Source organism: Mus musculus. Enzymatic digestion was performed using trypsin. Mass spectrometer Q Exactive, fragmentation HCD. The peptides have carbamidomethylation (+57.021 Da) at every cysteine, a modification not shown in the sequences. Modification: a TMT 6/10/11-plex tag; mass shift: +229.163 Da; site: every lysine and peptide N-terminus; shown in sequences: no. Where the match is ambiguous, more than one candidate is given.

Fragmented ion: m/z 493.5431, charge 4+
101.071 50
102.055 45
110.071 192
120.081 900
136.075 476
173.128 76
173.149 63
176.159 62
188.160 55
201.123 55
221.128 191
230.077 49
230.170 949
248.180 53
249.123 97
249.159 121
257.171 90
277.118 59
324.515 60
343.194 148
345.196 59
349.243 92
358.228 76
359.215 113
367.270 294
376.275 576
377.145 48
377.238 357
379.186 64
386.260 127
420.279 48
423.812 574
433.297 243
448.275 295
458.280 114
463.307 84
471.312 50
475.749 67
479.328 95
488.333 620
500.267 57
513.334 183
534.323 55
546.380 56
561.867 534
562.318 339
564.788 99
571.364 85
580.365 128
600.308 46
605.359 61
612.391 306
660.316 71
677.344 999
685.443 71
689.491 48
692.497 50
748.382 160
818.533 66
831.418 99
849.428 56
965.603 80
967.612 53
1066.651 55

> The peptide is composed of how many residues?
11 residues.

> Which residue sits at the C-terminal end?
That is lysine (K).

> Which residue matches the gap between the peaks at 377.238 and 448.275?
Subtraction gives 71.037, which matches the residue mass of alanine (A) (71.037).

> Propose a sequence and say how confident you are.
1. FANDATFEIKK: secure, 99%

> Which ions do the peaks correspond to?
- 376.275: y1+ +K
- 367.270: y2++ +K
- 423.812: y3++ +I
- 488.333: y4++ +E
- 561.867: y5++ +F
- 612.391: y6++ +T
- 377.238: b1+ +F
- 448.275: b2+ +A
- 562.318: b3+ +N
- 677.344: b4+ +D
- 748.382: b5+ +A
- 849.428: b6+ +T
- 479.328: y4-H2O++
- 660.316: b4-NH3+
- 831.418: b6-H2O+
- 349.243: a1+
- 420.279: a2+
- 534.323: a3+
- 221.128: internal TF-CO
- 230.077: internal ND
- 249.123: internal TF
- 277.118: internal FE
- 102.055: E immonium
- 120.081: F immonium
- 230.170: whole tag

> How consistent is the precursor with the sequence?
Since the calculated m/z is 493.5434, the error works out to -0.6 ppm.